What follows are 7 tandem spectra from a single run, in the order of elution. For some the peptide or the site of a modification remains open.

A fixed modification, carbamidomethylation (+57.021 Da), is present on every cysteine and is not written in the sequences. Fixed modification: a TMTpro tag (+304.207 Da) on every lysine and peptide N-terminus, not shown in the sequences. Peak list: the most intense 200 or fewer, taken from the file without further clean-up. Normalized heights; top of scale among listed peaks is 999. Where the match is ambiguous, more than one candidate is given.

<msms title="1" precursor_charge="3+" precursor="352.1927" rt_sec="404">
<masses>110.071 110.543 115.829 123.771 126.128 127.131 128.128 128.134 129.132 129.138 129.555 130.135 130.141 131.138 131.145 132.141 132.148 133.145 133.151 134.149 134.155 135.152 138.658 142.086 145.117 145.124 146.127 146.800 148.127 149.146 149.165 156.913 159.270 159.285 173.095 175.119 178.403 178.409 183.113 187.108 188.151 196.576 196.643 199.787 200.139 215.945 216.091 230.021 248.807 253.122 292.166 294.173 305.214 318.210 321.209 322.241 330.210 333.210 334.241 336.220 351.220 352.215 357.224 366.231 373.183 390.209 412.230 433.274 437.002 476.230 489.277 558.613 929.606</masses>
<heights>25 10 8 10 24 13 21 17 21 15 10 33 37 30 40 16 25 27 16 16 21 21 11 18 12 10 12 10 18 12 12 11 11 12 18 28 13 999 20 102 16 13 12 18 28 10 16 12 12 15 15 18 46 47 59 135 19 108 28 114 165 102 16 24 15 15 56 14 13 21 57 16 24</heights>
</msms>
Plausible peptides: unidentified

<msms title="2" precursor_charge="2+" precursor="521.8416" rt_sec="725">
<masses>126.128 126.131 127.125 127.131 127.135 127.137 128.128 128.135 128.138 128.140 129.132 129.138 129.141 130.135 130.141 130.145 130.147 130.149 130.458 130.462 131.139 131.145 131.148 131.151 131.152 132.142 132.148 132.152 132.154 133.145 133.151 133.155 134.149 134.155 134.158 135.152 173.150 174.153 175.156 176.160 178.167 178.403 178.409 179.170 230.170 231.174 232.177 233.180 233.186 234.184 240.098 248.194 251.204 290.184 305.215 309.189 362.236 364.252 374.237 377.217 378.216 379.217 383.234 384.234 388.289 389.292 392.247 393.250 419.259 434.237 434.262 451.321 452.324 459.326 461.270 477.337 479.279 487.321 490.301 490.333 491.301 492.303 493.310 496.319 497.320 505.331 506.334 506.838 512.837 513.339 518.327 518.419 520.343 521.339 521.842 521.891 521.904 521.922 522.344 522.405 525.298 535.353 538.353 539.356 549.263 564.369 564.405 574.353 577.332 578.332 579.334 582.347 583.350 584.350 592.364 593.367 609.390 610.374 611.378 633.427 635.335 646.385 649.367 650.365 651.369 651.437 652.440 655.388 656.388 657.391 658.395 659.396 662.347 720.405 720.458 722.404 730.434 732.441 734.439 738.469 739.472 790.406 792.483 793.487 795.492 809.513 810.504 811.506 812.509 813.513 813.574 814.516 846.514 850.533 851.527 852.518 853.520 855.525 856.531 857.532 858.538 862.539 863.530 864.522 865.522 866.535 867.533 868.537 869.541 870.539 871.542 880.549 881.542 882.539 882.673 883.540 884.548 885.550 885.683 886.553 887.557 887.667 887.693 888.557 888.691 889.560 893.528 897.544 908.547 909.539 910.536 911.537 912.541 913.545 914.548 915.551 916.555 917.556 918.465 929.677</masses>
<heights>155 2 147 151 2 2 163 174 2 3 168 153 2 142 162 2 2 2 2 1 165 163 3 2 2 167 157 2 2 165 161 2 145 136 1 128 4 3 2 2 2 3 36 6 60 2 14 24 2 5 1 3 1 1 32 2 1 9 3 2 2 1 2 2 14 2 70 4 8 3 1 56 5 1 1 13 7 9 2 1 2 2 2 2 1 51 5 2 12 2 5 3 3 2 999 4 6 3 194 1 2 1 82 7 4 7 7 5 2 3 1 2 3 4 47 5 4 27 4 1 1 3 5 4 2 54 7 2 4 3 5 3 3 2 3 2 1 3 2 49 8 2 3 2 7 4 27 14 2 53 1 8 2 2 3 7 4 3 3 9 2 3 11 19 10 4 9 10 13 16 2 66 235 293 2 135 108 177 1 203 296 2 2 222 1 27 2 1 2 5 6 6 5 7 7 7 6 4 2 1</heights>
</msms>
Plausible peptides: not identified

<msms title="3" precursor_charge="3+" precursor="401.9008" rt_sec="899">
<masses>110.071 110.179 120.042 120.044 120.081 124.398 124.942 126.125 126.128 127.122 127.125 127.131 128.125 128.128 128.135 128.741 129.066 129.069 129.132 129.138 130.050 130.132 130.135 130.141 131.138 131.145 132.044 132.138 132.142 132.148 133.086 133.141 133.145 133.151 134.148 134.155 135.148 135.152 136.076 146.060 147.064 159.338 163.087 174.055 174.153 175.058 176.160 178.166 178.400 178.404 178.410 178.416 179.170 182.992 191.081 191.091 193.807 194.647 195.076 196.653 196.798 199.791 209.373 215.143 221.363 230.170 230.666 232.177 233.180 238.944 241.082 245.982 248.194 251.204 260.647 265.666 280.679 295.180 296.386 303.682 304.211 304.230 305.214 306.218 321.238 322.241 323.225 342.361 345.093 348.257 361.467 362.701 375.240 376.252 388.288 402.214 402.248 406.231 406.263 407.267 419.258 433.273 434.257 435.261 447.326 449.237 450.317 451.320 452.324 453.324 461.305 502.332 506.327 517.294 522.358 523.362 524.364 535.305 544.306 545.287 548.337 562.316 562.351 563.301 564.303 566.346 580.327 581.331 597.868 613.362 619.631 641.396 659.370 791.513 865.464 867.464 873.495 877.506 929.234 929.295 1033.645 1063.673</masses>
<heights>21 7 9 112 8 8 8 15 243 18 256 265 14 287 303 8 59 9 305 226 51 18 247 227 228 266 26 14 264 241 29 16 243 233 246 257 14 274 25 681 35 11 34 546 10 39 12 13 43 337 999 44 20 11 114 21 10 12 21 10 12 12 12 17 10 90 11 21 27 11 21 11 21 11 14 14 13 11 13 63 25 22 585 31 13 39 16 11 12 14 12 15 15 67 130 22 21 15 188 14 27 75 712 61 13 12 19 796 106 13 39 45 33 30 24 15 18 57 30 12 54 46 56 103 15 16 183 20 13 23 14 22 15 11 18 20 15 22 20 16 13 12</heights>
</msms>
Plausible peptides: none found

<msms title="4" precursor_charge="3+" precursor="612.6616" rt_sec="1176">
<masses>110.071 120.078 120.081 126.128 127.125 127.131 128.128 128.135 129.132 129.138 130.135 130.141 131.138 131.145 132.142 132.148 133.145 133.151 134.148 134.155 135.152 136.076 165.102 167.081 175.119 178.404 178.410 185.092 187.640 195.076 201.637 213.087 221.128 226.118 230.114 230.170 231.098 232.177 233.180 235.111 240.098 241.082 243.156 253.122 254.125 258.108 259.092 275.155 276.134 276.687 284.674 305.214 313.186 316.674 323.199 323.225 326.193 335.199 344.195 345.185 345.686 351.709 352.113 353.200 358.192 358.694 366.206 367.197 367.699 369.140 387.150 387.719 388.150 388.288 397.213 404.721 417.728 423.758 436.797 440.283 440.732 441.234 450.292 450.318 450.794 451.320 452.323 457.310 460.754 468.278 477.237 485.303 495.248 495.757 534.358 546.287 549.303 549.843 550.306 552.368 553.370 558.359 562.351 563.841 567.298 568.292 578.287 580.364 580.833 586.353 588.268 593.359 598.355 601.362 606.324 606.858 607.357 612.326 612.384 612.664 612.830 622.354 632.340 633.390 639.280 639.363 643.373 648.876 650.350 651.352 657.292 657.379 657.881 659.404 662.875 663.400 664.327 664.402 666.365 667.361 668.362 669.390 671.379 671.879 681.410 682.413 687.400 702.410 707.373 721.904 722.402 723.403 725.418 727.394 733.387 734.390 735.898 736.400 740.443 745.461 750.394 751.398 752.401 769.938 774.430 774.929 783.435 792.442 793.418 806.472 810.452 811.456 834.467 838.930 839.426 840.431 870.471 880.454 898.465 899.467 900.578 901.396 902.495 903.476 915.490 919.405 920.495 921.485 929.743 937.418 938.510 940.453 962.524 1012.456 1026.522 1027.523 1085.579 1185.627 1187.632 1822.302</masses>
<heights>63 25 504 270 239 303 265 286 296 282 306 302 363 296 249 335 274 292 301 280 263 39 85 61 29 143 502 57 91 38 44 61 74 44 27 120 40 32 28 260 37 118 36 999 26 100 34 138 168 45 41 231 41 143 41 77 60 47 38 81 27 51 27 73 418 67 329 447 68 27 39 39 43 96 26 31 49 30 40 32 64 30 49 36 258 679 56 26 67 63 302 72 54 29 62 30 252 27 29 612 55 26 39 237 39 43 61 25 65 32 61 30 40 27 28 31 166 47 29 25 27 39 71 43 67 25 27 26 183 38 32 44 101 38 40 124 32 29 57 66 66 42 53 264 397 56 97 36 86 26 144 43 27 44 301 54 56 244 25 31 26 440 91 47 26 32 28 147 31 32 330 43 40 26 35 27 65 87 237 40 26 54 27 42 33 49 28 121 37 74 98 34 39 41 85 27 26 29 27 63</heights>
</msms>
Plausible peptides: no confident match

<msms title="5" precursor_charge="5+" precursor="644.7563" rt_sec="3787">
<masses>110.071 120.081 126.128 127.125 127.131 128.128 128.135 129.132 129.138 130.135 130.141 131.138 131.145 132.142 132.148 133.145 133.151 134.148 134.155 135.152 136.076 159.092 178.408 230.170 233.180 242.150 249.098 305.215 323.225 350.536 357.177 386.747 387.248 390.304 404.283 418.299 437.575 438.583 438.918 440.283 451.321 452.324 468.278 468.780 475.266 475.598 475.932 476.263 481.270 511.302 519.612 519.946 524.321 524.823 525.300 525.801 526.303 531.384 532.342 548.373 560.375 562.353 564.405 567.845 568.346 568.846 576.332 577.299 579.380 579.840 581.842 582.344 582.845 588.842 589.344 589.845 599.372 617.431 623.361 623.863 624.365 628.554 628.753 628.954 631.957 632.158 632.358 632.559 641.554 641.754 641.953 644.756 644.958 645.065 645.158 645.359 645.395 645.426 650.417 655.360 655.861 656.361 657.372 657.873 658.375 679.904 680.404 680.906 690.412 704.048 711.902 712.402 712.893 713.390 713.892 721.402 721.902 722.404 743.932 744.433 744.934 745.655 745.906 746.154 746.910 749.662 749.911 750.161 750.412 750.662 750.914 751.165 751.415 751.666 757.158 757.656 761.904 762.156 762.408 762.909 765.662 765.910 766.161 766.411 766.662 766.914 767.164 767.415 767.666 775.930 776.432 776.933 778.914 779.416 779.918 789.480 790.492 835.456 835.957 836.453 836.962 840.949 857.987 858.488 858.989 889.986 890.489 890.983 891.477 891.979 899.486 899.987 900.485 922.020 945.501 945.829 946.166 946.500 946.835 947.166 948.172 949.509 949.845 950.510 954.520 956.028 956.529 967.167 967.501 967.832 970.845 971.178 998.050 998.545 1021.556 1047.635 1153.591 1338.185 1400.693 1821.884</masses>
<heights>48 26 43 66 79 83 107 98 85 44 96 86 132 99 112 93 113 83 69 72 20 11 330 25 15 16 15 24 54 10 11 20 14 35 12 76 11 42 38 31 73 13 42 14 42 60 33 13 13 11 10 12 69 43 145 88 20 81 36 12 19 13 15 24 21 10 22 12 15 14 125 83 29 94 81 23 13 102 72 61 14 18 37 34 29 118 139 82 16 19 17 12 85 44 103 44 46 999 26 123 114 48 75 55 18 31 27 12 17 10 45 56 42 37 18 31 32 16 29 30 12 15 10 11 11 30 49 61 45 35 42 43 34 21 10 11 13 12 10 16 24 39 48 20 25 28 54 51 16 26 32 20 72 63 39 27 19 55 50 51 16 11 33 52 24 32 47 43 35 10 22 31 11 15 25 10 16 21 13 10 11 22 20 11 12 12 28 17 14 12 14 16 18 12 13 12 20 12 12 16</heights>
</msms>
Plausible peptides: none found

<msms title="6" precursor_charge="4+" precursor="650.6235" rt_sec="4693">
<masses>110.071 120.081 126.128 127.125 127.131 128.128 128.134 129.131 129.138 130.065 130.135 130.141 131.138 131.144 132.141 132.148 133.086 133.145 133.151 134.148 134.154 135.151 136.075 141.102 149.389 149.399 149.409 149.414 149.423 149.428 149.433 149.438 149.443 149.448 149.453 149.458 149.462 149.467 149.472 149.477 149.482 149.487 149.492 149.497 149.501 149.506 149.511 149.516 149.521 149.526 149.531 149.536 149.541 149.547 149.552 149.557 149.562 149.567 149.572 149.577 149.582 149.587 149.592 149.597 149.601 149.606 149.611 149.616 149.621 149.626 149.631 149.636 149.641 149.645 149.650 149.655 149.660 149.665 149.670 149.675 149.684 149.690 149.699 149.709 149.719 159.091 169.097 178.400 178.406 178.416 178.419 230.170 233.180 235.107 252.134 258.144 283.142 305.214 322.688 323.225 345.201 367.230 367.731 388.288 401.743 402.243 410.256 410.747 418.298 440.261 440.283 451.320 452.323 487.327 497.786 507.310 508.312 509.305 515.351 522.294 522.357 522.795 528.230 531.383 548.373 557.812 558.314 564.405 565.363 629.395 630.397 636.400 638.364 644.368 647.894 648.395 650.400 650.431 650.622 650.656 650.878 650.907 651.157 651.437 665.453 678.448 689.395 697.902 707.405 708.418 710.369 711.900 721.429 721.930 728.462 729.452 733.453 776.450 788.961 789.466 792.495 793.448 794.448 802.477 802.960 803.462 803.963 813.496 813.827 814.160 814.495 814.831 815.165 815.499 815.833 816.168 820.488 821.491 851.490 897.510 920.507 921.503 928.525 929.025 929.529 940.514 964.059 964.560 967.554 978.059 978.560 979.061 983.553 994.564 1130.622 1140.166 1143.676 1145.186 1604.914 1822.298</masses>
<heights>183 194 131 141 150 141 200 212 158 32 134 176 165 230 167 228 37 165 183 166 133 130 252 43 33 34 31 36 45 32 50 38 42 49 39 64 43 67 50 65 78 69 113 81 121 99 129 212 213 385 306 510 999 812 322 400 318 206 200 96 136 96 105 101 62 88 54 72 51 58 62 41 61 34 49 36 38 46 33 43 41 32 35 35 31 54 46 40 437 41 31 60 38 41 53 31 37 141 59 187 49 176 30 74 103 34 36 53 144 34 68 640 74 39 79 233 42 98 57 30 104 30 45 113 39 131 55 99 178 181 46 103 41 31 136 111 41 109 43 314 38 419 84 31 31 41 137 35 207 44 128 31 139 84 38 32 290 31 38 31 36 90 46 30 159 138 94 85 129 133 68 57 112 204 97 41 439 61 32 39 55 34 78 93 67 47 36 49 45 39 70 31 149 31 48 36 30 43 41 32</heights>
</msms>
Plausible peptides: no confident match
Seems to contain ions of: GFPTIYFSPANK/3 at m/z 650.70, with 451.32 y1 | 509.31 b2 | 565.36 y2 | 636.40 y3 | 707.41 b4 | 733.45 y4 | 820.49 b5 | 967.55 y6 | 983.55 b6 | 1130.62 b7

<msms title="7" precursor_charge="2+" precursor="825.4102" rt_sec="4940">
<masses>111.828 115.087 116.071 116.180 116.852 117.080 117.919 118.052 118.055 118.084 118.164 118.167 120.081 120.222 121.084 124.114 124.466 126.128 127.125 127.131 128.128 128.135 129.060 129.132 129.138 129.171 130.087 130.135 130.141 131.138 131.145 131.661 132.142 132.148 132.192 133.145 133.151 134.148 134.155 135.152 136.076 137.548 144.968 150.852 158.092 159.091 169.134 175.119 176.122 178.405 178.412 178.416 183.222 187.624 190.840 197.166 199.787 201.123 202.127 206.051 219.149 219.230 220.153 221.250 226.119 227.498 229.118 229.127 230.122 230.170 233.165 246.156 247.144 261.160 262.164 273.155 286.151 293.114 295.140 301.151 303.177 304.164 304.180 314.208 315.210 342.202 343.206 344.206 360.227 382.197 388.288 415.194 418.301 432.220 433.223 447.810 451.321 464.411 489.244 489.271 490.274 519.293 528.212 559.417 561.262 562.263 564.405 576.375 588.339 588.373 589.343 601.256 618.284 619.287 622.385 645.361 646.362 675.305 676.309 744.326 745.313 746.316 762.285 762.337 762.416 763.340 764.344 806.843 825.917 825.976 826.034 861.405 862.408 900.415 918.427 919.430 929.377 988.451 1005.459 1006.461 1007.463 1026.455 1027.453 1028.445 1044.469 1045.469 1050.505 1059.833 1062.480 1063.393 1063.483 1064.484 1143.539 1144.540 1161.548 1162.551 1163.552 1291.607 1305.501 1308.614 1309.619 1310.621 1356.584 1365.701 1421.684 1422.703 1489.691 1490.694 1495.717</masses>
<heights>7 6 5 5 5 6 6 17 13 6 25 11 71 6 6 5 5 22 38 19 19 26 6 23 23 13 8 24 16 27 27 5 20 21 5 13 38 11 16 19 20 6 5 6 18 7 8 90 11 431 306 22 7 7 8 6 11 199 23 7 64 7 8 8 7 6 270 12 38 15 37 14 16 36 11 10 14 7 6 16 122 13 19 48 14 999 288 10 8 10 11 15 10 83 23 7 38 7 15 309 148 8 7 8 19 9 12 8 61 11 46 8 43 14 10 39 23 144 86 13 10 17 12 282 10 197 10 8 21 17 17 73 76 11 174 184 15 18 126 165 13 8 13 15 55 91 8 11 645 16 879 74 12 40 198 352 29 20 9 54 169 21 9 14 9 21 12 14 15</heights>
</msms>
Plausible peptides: unassigned

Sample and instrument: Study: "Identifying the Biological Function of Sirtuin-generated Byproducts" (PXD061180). Sample organism: Homo sapiens. The study asks whether O-acetyl-ADP-ribose, a byproduct of sirtuin deacetylation, and related metabolites bind proteins. HCT116 cell lysates were treated with water or each metabolite, heated over a temperature gradient, and the soluble proteome was quantified in one TMTpro multiplex using a proteome integral solubility (PISA) assay. The runs are basic reversed-phase fractions of that single multiplex. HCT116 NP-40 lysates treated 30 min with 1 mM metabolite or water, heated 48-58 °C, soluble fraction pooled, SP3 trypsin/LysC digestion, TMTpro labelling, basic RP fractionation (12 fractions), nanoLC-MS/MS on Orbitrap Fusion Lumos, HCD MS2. Proteolysis was carried out with trypsin. The fragmentation method was HCD, and the measurements were made on Orbitrap Fusion Lumos.